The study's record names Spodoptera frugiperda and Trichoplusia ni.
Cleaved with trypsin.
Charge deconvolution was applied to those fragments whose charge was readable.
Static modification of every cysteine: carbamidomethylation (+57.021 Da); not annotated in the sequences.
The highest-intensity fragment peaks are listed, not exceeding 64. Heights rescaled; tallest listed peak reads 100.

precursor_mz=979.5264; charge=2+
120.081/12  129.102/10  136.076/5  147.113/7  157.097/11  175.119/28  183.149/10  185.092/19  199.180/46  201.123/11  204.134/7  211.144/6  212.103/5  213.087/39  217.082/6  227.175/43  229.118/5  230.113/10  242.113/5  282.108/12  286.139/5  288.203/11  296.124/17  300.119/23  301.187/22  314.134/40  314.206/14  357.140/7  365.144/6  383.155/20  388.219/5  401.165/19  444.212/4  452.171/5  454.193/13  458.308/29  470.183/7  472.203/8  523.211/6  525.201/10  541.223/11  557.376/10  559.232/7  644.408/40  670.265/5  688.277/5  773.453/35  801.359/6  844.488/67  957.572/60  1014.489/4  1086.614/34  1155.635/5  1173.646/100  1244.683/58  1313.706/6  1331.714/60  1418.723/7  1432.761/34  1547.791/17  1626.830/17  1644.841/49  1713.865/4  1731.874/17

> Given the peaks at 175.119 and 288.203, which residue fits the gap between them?
Taking the difference yields 113.084, in agreement with leucine or isoleucine (L/I), residue mass 113.084.

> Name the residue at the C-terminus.
That is arginine (R).

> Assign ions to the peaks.
175.12 is y1+; 288.20 is y2+; 458.31 is y4+; 557.38 is y5+; 644.41 is y6+; 773.45 is y7+; 844.49 is y8+; 957.57 is y9+; 1086.61 is y10+; 1173.65 is y11+; 1244.68 is y12+; 1331.71 is y13+; 1432.76 is y14+; 1547.79 is y15+; 1644.84 is y16+; 1731.87 is y17+; 227.18 is b2+; 314.21 is b3+; 1155.64 is y11-H2O+; 1313.71 is y13-H2O+; 1626.83 is y16-H2O+; 1713.87 is y17-H2O+; 199.18 is a2+; 129.10 is internal VG-CO; 157.10 is internal VG; 185.09 is internal SP; 201.12 is internal LS; 213.09 is internal PD; 217.08 is internal DT; 282.11 is internal SPD-H2O; 296.12 is internal PDT-H2O; 300.12 is internal SPD; 314.13 is internal PDT; 401.17 is internal SPDT; 472.20 is internal PDTSA; 559.23 is internal PDTSAS

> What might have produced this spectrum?
  LLSPDTSASELAESVGLLR (prob. 99%)